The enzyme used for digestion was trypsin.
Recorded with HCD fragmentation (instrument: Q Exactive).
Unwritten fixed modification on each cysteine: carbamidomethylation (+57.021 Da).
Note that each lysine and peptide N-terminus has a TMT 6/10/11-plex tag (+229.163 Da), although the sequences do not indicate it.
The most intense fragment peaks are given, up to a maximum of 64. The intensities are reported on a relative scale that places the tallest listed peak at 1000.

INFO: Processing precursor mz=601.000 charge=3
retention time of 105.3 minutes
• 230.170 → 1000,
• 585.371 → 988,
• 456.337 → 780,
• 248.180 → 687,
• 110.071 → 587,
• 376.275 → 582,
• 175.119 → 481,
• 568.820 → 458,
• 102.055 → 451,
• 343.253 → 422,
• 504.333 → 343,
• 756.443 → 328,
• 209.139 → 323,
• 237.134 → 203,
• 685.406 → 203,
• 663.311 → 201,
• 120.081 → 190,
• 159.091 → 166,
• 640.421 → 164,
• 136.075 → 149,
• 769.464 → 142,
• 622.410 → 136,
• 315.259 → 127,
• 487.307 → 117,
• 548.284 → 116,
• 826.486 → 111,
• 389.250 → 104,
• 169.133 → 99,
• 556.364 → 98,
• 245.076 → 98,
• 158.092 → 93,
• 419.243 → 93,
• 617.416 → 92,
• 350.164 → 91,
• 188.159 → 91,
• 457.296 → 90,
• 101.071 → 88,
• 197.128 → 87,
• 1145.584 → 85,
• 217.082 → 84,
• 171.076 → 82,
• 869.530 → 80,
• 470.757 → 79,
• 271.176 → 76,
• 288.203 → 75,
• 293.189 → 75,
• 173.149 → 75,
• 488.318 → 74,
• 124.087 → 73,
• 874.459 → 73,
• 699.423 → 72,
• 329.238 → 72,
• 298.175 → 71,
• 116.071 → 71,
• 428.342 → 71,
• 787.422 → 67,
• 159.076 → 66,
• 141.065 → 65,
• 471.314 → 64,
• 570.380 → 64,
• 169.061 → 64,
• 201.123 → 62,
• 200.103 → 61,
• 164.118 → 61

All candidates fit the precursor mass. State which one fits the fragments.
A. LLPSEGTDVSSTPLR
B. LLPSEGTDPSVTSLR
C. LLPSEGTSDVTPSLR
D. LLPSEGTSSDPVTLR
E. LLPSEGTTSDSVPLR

Choice D (LLPSEGTSSDPVTLR).

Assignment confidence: almost certain, 99%
Peaks accounted for:
175.119  y1
288.203  y2
389.250  y3
488.318  y4
585.371  y5
293.189  y5++
787.422  y7
874.459  y8
343.253  b1
456.337  b2
640.421  b4
769.464  b5
826.486  b6
158.092  y1-NH3
271.176  y2-NH3
622.410  b4-H2O
315.259  a1
428.342  a2
298.175  int(LPS)
102.055  E immonium
230.170  intact tag